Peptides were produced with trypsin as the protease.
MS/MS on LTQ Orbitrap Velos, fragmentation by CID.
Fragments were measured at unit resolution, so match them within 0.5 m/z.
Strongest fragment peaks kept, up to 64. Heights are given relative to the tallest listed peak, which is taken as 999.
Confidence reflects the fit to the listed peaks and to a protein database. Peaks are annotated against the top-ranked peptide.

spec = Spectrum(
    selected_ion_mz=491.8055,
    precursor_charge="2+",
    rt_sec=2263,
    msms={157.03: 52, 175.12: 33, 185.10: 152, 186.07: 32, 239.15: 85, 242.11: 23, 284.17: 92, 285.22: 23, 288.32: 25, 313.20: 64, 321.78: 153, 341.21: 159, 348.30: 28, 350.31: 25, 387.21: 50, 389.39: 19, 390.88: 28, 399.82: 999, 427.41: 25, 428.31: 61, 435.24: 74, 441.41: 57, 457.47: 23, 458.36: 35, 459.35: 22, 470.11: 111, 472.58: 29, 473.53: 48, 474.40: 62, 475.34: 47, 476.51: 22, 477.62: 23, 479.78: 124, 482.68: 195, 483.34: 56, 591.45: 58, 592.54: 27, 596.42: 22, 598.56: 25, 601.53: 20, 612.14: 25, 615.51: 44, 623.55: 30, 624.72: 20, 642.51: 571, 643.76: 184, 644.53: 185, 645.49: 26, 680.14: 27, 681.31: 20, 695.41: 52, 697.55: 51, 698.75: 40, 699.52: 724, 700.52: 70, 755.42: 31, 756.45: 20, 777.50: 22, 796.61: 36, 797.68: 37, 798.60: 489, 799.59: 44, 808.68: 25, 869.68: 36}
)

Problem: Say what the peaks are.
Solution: {"y(1) +R": 175.12, "y(2) +L": 288.32, "y(3) +V": 387.21, "y(4) +A": 458.36, "y(6) +PS": 642.51, "y(6) 2+": 321.78, "y(7) +G": 699.52, "y(8) +V": 798.60, "y(8) 2+": 399.82, "b(2) +LA": 185.10, "b(3) +V": 284.17, "b(4) +G": 341.21, "b(7) +PSA": 596.42, "b(8) +V": 695.41, "a(4)": 313.20, "prec-H2O 2+": 482.68, "y(7) iso1": 700.52, "y(8) iso1": 799.59}

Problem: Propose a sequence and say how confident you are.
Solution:
1. LAVGPSAVLR (prob. 0.99)